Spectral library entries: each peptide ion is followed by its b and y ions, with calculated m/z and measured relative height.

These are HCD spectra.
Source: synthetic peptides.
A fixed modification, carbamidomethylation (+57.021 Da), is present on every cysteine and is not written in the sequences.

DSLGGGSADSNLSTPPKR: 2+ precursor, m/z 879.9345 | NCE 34
175.119:38.5 (y1)
497.319:100.0 (y4)
685.399:50.2 (y6)
722.363:37.4 (y15^2)
912.526:32.0 (y8)
999.558:50.0 (y9)
1114.585:49.5 (y10)
1185.622:26.9 (y11)
1272.654:25.3 (y12)
1329.676:32.1 (y13)
1386.697:41.6 (y14)
1443.719:63.4 (y15)

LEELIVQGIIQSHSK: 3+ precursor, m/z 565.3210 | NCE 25
147.113:6.5 (y1)
234.145:2.7 (y2)
243.134:67.6 (b2)
350.193:2.2 (y6^2)
371.204:2.2 (y3)
372.177:12.9 (b3)
435.246:6.7 (y8^2)
458.236:6.0 (y4)
485.261:12.3 (b4)
499.275:9.7 (y9^2)
548.809:25.3 (y10^2)
586.294:7.5 (y5)
598.345:4.9 (b5)
605.351:24.5 (y11^2)
661.893:18.7 (y12^2)
699.378:15.8 (y6)
726.414:100.0 (y13^2)
790.936:28.9 (y14^2)
869.484:19.1 (y8)
882.493:6.2 (b8)
997.543:6.8 (y9)
1096.611:7.3 (y10)

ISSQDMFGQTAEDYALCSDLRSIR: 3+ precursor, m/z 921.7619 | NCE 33
175.119:30.4 (y1)
201.123:20.8 (b2)
322.714:9.3 (y5^2)
375.235:4.4 (y3)
644.420:32.5 (y5)
677.351:71.3 (y11^2)
734.864:14.5 (y12^2)
799.386:16.3 (y13^2)
834.904:19.0 (y14^2)
885.428:33.1 (y15^2)
949.457:8.5 (y16^2)
977.968:100.0 (y17^2)
1051.502:76.5 (y18^2)
1117.022:46.6 (y19^2)
1119.594:7.5 (y9)
1174.536:35.2 (y20^2)
1282.081:5.4 (y22^2)
1353.694:9.0 (y11)

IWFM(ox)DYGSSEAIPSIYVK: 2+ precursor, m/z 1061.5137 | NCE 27
147.113:4.2 (y1)
246.181:2.3 (y2)
300.171:19.3 (b2)
409.245:17.9 (y3)
447.239:7.7 (b3)
522.329:1.9 (y4)
594.274:4.0 (b4)
706.413:100.0 (y6)
709.301:7.5 (b5)
819.497:7.3 (y7)
872.365:3.9 (b6)
890.535:8.3 (y8)
911.932:4.7 (y16^2)
1004.972:2.1 (y17^2)
1016.418:1.8 (b8)
1019.577:7.3 (y9)
1106.609:11.7 (y10)
1193.641:8.3 (y11)
1232.493:1.7 (b10)
1250.663:23.1 (y12)
1303.530:7.5 (b11)
1413.726:9.0 (y13)
1416.614:7.1 (b12)
1528.753:9.4 (y14)
1675.788:4.8 (y15)
1822.857:1.5 (y16)

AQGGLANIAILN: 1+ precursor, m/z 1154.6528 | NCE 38
200.103:68.4 (b2)
246.145:5.7 (y2)
257.124:54.3 (b3)
314.146:58.1 (b4)
427.230:100.0 (b5)
498.267:67.8 (b6)
612.310:36.0 (b7)
725.394:28.2 (b8)
796.431:11.8 (b9)

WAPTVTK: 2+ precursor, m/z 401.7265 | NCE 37
147.113:85.5 (y1)
248.160:100.0 (y2)
258.124:10.9 (b2)
273.168:12.1 (y5^2)
347.229:47.4 (y3)
448.277:31.3 (y4)
545.329:55.7 (y5)
616.366:16.2 (y6)

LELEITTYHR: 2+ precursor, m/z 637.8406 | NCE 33
175.119:37.7 (y1)
243.134:100.0 (b2)
312.178:5.4 (y2)
356.218:18.7 (b3)
395.714:5.8 (y6^2)
475.241:7.3 (y3)
485.261:14.9 (b4)
516.777:13.7 (y8^2)
550.785:3.7 (b9^2)
576.289:23.6 (y4)
581.299:13.0 (y9^2)
677.337:55.8 (y5)
790.421:47.2 (y6)
919.463:41.4 (y7)
1032.547:36.7 (y8)
1161.590:9.0 (y9)